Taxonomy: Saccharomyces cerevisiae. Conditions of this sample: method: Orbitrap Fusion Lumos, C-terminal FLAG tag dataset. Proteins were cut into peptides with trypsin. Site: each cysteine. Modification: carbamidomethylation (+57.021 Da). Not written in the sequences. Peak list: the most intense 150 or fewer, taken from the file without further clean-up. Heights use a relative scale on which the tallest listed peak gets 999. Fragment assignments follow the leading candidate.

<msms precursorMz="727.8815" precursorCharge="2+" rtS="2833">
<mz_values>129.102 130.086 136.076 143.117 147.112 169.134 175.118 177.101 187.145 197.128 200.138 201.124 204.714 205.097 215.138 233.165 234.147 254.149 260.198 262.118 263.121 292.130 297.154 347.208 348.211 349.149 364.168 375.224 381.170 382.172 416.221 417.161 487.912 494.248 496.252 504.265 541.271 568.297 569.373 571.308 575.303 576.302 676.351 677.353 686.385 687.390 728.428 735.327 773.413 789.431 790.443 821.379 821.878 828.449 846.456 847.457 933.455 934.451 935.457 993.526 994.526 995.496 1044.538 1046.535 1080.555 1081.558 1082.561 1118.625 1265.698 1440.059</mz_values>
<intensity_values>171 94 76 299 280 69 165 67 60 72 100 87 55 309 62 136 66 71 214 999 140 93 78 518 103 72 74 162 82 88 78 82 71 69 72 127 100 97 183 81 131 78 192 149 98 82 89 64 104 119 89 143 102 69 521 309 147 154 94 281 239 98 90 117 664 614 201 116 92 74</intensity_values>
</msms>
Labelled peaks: 129.102 y1-H2O, 130.086 y1-NH3, 147.112 y1, 177.101 a2, 187.145 internal LT-CO, 197.128 internal LT-H2O, 201.124 internal IS, 205.097 b2, 215.138 internal LT, 260.198 y2, 262.118 b3, 263.121 b3 isotope, 292.130 internal SFG, 375.224 y3, 417.161 internal TAED, 504.265 y4, 575.303 y5, 576.302 y5 isotope, 676.351 y6, 677.353 y6 isotope, 789.431 y7, 828.449 y8-H2O, 846.456 y8, 847.457 y8 isotope, 993.526 y9, 994.526 y9 isotope
Peptide call: FGGISFGLTAEDIK (prob. 0.99)
Modifications: none; Calculated mass: 1453.7453 Da; Share of listed intensity explained: 46%; Backbone bonds with an ion: 11 of 13; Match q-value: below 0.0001; Measured neutral mass: 1453.748 Da; Stretches of unproven order: F1-G2, I4-S5